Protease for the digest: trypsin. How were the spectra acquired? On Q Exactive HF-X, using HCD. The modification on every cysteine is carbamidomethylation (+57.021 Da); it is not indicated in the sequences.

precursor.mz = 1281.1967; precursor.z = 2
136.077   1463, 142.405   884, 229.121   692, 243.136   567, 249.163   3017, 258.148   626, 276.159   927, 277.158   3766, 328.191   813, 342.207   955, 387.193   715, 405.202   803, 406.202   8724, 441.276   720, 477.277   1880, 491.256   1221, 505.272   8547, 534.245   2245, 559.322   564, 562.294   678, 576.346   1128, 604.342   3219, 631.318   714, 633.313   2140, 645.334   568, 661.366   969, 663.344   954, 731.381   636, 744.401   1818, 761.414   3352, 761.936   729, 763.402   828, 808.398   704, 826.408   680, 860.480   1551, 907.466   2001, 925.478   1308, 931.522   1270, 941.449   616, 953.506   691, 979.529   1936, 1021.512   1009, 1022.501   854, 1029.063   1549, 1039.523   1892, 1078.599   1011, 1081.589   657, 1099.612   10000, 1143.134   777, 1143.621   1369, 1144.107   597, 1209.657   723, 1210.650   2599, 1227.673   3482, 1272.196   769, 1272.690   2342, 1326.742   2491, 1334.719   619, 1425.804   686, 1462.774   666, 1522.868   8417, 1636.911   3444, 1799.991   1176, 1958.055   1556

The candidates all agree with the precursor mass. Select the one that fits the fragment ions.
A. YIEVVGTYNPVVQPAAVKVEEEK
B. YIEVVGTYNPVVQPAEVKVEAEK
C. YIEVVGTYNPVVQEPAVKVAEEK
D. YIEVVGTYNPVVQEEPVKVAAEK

A: YIEVVGTYNPVVQPAAVKVEEEK.

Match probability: 99%
Labelled peaks: 276.159 y2 +EK, 405.202 y3 +E, 534.245 y4 +E, 633.313 y5 +V, 761.414 y6 +K, 860.480 y7 +V, 931.522 y8 +A, 1099.612 y10 +PA, 1227.673 y11 +Q, 1326.742 y12 +V, 1425.804 y13 +V, 1522.868 y14 +P, 761.936 y14(2+), 1636.911 y15 +N, 1799.991 y16 +Y, 1958.055 y18 +GT, 979.529 y18(2+), 1029.063 y19(2+) +V, 1078.599 y20(2+) +V, 277.158 b2 +YI, 406.202 b3 +E, 505.272 b4 +V, 604.342 b5 +V, 661.366 b6 +G, 925.478 b8 +TY, 1039.523 b9 +N, 1334.719 b12 +PVV, 1462.774 b13 +Q, 1143.621 b21(2+), 258.148 y2-H2O, 387.193 y3-H2O, 1209.657 y11-H2O, 1210.650 y11-NH3, 744.401 b7-H2O, 907.466 b8-H2O, 1021.512 b9-H2O, 1022.501 b9-NH3, 249.163 a2, 477.277 a4, 576.346 a5, 1272.196 prec-H2O(2+), 1272.690 prec-NH3(2+), 229.121 int. EV, 243.136 int. IE, 328.191 int. EVV, 342.207 int. IEV, 441.276 int. IEVV, 136.077 Imm-Y